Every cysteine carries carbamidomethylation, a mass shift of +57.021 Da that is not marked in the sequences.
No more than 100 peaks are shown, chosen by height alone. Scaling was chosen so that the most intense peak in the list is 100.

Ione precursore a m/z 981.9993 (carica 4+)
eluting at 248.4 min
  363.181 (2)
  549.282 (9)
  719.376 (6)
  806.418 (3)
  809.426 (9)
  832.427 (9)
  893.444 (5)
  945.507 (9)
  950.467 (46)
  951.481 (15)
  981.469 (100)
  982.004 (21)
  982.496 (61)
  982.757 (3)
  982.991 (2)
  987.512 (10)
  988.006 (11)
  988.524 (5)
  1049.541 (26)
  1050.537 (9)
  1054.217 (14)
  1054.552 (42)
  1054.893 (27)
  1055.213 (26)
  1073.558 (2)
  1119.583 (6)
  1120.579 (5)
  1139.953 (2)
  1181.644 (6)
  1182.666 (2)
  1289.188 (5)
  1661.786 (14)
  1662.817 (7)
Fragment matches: 549.282: y_4 | 719.376: y_6 +GL | 806.418: y_7 +S | 893.444: y_8 +S | 950.467: y_9 +G | 1049.541: y_10 +V | 1661.786: y_16 | 809.426: b_7 | 1119.583: b_10 +PNV | 1050.537: y_10 M+1 | 1120.579: b_10 M+1
Assignment: WLVQNPAPNVLQSLGPEVYSAPEDTGIVGSSGLSTWR
How sure: 0.90
Mods: none | Elemental formula: C176H270N46O56 | Calculated monoisotopic mass: 3923.9694 Da | Bond coverage: 9 of 36 | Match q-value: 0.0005 | Protein match: Proteinase inhibitor I42 chagasin domain-containing protein (PP_1442, Q88MX6) | Residues: 58-94 | Organism: Pseudomonas putida | Precursor neutral mass: 3923.968 Da

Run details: Sample origin: Pseudomonas putida KT2440. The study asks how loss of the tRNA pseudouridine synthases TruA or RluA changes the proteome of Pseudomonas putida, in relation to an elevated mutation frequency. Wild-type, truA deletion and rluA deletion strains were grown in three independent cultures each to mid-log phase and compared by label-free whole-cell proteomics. The sample: strain: PaW85 (KT2440 isogenic); material: whole cells; genotype: wild type; medium: M9 glucose + casamino acids; time: mid-log phase. The proteins had been digested by trypsin. The instrument in this experiment was LTQ Orbitrap XL.